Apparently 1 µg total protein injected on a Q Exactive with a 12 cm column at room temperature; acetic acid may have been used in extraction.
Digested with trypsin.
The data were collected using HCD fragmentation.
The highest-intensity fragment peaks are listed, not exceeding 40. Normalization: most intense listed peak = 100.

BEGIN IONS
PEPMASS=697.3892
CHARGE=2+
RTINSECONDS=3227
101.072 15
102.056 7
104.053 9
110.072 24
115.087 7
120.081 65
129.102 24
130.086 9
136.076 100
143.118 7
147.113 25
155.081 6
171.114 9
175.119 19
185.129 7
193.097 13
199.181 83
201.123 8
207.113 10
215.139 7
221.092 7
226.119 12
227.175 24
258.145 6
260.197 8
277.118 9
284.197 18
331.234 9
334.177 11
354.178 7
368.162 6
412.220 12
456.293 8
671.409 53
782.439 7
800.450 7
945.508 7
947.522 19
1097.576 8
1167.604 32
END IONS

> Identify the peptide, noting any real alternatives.
IIGYFEPGSVALK (firm)

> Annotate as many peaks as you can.
102.056 imm. E, 120.081 imm. F, 129.102 y1-H2O, 130.086 y1-NH3, 136.076 imm. Y, 143.118 int(IG-CO), 147.113 y1, 155.081 int(PG), 171.114 int(IG), 185.129 int(AL), 193.097 int(GY-CO), 199.181 a2, 221.092 int(GY), 227.175 b2, 258.145 int(SVA), 260.197 y2, 277.118 int(FE), 284.197 b3, 331.234 y3, 334.177 int(IGY), 368.162 int(GYF), 412.220 int(PGSVA), 671.409 y7, 782.439 y8-H2O, 800.450 y8, 947.522 y9, 1167.604 y11

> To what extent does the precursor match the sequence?
-1.0 ppm, based on a calculated m/z of 697.3899.

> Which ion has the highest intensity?
The signal at m/z 136.076 corresponds to imm. Y, namely the immonium ion of tyrosine.

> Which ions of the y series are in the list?
y1, y2, y3, y7, y8, y9 and y11.